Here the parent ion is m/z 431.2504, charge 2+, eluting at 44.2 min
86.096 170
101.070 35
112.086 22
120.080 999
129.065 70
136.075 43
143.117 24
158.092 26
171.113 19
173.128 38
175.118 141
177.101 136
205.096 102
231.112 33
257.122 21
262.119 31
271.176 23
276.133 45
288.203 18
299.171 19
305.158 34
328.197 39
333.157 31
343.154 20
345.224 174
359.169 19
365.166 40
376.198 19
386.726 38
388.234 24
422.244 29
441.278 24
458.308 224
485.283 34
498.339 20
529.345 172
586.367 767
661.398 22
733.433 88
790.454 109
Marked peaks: 175.12 (y1 +R), 288.20 (y2 +I), 345.22 (y3 +G), 458.31 (y4 +L), 529.35 (y5 +A), 586.37 (y6 +G), 733.43 (y7 +F), 790.45 (y8 +G), 129.07 (b2 +AG), 276.13 (b3 +F), 333.16 (b4 +G), 158.09 (y1-NH3), 271.18 (y2-NH3), 328.20 (y3-NH3), 441.28 (y4-NH3), 101.07 (a2), 305.16 (a4), 422.24 (precursor-H2O 2+), 143.12 (internal LG-CO), 171.11 (internal LG), 177.10 (internal GF-CO), 205.10 (internal GF), 262.12 (internal GFG), 299.17 (internal GALG), 86.10 (L/I immonium), 112.09 (R-NH3 immonium), 120.08 (F immonium)
ID: AGFGALGIR (secure)
Mods: none; Error: -0.7 ppm; Intensity explained: 91%; Bonds covered: 8 of 8; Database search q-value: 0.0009

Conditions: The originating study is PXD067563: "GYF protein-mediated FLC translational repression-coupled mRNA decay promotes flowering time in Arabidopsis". The sample analysed here came from Arabidopsis thaliana. Proteolysis: trypsin. The fragmentation method was HCD, and the measurements were made on Orbitrap Eclipse.